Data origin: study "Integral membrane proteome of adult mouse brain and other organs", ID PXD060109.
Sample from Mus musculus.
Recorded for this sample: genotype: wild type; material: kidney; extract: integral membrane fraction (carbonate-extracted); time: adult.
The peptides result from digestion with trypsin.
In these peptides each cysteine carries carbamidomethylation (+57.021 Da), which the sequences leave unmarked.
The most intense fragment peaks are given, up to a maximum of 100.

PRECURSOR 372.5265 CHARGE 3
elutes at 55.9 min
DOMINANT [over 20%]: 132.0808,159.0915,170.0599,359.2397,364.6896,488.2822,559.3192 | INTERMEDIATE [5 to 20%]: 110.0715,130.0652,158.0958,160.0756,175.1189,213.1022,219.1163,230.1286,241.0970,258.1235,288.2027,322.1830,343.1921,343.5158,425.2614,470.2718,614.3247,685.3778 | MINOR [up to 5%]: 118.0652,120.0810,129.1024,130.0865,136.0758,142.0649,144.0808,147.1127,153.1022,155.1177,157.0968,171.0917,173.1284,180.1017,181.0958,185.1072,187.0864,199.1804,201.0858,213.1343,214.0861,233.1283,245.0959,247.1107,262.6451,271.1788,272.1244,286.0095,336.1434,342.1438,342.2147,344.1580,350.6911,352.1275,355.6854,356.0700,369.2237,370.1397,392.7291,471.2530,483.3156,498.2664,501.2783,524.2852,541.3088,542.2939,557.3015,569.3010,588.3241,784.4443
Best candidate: SPM(ox)VPYHIR
Estimated confidence: 90%
Modifications: oxidation on M3 | Monoisotopic mass: 1114.5594 Da | Cleavages seen: 7 of 8 | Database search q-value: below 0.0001 | Protein: N-acetyltransferase 8 (GCN5-related) family member 1 (Nat8f1, E9PUL7)
Annotated peaks: [(110.0715, "Imm-H"), (136.0758, "Imm-Y"), (157.0968, "a2"), (175.1189, "y1"), (213.1343, "y3^2"), (271.1788, "y2-17"), (288.2027, "y2"), (343.1921, "y5^2"), (343.5158, "y8^3"), (392.7291, "y6^2"), (425.2614, "y3"), (588.3241, "y4"), (685.3778, "y5"), (784.4443, "y6")]